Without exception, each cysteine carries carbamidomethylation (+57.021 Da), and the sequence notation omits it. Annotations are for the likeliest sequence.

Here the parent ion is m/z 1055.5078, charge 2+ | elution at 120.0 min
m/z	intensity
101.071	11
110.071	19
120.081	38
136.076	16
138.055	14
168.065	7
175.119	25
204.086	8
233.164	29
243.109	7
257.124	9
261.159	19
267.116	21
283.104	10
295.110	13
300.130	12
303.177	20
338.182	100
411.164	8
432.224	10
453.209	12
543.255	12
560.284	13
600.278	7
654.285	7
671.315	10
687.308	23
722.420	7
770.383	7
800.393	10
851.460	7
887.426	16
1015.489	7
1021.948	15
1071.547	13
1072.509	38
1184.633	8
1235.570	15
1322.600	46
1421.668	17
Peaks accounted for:
175.119,y1 +R
338.182,y2 +Y
453.209,y3 +D
600.278,y4 +F
687.308,y5 +S
800.393,y6 +L
887.426,y7 +S
1015.489,y8 +Q
1072.509,y9 +G
1235.570,y10 +Y
1322.600,y11 +S
1421.668,y12 +V
261.159,b2 +FL
432.224,b4 +GN
560.284,b5 +Q
543.255,b5-NH3
671.315,b6-NH3
770.383,b7-NH3
233.164,a2
243.109,internal-NQ
257.124,internal-QQ
300.130,internal-GNQ
101.071,imm(Q)
120.081,imm(F)
136.076,imm(Y)
Peptide call: FLGNQQVSYGQSLSFDYR via the M+1 peak (probable, 90%)
Molecular formula: C95H137N25O30; Share of listed intensity explained: 74%; Bond coverage: 15 of 17; From protein: Laminin subunit gamma-2 (LAMC2, Q13753); Location: 257-274; Taxon: Homo sapiens; Precursor neutral mass: 2109.001 Da (M+1 peak); Residues whose order the peaks leave open: F1-L2, G3-N4

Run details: The analysed material came from Homo sapiens. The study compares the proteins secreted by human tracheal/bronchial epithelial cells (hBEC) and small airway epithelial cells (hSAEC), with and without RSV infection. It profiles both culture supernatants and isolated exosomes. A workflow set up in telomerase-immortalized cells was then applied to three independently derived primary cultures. Protease: trypsin. Note that fragmentation was by HCD.